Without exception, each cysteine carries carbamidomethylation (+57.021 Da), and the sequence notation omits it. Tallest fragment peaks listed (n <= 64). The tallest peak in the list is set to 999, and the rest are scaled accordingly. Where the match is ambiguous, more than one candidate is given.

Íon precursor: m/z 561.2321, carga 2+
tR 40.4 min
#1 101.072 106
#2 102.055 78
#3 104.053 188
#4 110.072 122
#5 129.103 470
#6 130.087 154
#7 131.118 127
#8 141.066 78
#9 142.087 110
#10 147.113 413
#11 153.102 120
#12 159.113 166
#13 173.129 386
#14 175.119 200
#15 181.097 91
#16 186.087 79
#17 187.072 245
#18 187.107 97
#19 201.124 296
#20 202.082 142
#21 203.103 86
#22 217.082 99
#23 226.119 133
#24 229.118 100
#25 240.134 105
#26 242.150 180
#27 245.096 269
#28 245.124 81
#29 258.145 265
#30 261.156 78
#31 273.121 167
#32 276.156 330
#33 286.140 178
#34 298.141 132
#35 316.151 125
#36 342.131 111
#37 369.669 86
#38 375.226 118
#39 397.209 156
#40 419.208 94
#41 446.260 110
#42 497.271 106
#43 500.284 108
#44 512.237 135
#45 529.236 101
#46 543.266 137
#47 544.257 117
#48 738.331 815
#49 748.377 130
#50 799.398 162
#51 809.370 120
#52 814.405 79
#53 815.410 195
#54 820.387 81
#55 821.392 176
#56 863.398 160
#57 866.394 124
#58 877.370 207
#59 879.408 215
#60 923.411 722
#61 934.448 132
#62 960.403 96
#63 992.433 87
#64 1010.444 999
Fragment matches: immonium E (102.055), immonium M (104.053), y(1)-H2O (129.103), y(1)-NH3 (130.087), y(1) (147.113), b(2)-CH4SO (181.097), b(2) (245.096), y(2) (261.156), p-CH4SO²⁺ (529.236), y(7) (877.370), y(8)-CH4SO (960.403)
Candidates, best first: {"PM(ox)WEDDANK": "40%"}

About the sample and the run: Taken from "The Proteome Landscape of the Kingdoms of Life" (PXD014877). Sample details: organism: Gallus gallus; fraction: high-pH fraction 7. Proteins were digested with trypsin. Instrument: Q Exactive; fragmentation: HCD.